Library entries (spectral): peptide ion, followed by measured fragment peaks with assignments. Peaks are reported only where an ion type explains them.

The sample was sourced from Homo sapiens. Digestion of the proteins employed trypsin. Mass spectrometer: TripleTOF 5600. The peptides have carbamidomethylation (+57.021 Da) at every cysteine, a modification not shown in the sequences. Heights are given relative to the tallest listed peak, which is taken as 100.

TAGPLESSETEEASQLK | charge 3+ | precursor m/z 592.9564
(86.098 28) = imm. L/I,
(102.055 44) = imm. E,
(145.095 21) = a2,
(159.077 31) = internal AS,
(173.094 24) = b2,
(260.198 26) = y2,
(288.118 24) = internal EAS,
(440.258 22) = b5,
(475.288 64) = y4,
(546.321 70) = y5,
(551.278 31) = b6-H2O,
(657.351 28) = y6-H2O,
(675.370 100) = y6,
(786.410 42) = y7-H2O,
(804.412 55) = y7,
(872.408 20) = b9,
(905.445 49) = y8,
(973.455 21) = b10
How sure: 99%

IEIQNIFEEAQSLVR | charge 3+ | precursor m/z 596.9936
(86.094 58) = imm. L/I,
(120.078 52) = imm. F,
(243.135 51) = b2,
(274.182 26) = y2,
(469.280 23) = internal IQNI,
(474.298 29) = y4,
(673.407 100) = y6,
(694.382 21) = b6-NH3,
(711.406 84) = b6,
(784.428 19) = y7-H2O,
(802.444 83) = y7,
(913.475 60) = y8-H2O,
(931.472 38) = y8,
(1116.566 26) = b9
How sure: 99%